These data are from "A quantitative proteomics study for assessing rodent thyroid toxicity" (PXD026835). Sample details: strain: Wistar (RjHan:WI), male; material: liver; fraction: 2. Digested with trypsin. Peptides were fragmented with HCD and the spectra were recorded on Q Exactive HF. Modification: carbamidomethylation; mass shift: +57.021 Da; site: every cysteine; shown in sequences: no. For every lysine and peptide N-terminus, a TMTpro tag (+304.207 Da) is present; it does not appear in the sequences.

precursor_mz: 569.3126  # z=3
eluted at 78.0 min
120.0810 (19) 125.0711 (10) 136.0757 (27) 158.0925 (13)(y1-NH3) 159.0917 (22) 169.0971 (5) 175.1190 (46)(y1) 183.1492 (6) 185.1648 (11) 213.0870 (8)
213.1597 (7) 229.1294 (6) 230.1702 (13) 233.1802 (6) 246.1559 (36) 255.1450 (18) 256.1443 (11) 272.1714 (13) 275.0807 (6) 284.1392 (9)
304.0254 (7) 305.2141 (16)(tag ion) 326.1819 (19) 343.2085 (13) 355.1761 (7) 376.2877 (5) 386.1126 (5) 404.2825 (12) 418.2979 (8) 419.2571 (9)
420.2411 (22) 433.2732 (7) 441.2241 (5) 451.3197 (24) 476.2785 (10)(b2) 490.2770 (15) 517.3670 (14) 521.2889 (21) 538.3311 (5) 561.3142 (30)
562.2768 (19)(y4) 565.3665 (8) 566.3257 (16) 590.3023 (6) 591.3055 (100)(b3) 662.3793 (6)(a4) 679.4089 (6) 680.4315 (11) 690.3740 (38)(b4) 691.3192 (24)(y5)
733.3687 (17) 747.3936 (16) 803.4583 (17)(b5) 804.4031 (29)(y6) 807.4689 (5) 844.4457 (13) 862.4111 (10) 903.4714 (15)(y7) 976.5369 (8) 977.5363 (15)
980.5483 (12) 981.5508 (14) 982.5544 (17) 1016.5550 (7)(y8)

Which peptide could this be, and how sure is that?
GNDVLVIECNLR
Conf.: very high

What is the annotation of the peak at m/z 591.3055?
The signal at m/z 591.3055 corresponds to b3, namely the first 3 residues (GND), charge 1+.